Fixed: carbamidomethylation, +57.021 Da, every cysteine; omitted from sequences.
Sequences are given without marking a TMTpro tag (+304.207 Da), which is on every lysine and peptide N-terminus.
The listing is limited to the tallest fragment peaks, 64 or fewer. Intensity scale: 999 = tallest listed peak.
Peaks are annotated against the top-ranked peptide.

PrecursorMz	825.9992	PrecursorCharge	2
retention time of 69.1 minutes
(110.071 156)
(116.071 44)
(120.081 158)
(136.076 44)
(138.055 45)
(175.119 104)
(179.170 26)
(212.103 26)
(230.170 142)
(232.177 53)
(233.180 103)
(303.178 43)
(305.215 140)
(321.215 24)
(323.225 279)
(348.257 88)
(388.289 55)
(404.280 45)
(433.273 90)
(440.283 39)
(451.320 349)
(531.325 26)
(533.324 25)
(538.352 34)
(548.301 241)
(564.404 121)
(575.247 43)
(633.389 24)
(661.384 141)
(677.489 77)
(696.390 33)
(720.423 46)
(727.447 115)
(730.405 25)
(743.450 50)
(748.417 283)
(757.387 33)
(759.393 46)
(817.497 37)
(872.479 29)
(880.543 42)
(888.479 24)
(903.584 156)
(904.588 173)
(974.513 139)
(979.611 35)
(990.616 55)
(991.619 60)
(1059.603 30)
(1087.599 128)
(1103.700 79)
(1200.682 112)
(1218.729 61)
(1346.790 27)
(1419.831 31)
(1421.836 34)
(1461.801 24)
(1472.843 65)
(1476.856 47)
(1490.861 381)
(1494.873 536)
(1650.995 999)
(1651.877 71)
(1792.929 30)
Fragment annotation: 451.320 = y1 +K, 564.404 = y2 +L, 677.489 = y3 +L, 903.584 = y5 +PE, 990.616 = y6 +S, 1103.700 = y7 +L, 1218.729 = y8 +D, 433.273 = b1 +Q, 548.301 = b2 +D, 661.384 = b3 +L, 748.417 = b4 +S, 974.513 = b6 +PE, 1087.599 = b7 +L, 1200.682 = b8 +L, 730.405 = b4-H2O, 633.389 = a3, 720.423 = a4, 1059.603 = a7, 1650.995 = precursor, 305.215 = tag ion, 904.588 = y5 13C, 991.619 = y6 13C
Candidate sequences:
1. QDLSPELLK - 0.99
Modified residues: only the fixed ones
Chemical formula: C62[13C]14H129N13[15N]4O22
Share of listed intensity explained: 52%
Bond coverage: 7 of 8
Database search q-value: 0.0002
Neutral mass: 1649.984 Da

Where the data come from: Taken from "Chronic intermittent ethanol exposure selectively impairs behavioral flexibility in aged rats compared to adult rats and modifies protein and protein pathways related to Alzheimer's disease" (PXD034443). Source species: Rattus norvegicus. Sample details: material: hippocampus; time: aged (70 weeks old at start); tmt mix: ethanol gavage and water gavage rats; fraction: 1. For digestion, trypsin was used. Measurements were performed with Q Exactive HF as the instrument.